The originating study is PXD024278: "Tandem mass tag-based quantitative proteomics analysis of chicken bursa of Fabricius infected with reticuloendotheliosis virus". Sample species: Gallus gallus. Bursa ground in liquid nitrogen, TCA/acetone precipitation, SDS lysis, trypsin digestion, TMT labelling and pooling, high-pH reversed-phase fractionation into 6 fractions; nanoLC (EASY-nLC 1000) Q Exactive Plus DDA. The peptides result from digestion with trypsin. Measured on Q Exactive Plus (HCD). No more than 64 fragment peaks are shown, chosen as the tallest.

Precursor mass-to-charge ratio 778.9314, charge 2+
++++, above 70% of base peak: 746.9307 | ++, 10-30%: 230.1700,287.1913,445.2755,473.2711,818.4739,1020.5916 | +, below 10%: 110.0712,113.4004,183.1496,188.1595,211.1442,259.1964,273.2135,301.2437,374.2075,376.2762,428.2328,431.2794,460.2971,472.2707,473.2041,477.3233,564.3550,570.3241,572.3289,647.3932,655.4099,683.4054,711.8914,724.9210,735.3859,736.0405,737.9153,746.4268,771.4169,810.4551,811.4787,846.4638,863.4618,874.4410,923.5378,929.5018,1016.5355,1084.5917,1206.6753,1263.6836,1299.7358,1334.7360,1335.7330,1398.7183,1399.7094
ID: (tmt)-GWPLYM(ox)STK(tmt)
Confidence in the match: 0.99
Also possible: none
Formula: C67[13C]8H115N13[15N]2O18S; Error: +0.5 ppm; Matched intensity: 82%; Backbone bonds with an ion: 8 of 8; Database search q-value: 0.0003; Organism: Gallus gallus; Observed mass: 1555.848 Da; Order taken from the database: none
Interpreted peaks: y1 376.2762, y2 477.3233, y3 564.3550, y7 1084.5917, b1 287.1913, b2 473.2711, b3 570.3241, b4 683.4054, b5 846.4638, y2-17 460.2971, y4-64 647.3932, y5-64 810.4551, y6-64 923.5378, y7-64 1020.5916, y8-64 1206.6753, b6-64 929.5018, b7-64 1016.5355, a1 259.1964, a2 445.2755, a4 655.4099, a5 818.4739, prec-64^2 746.9307, int PLY 374.2075, cleaved tag 230.1700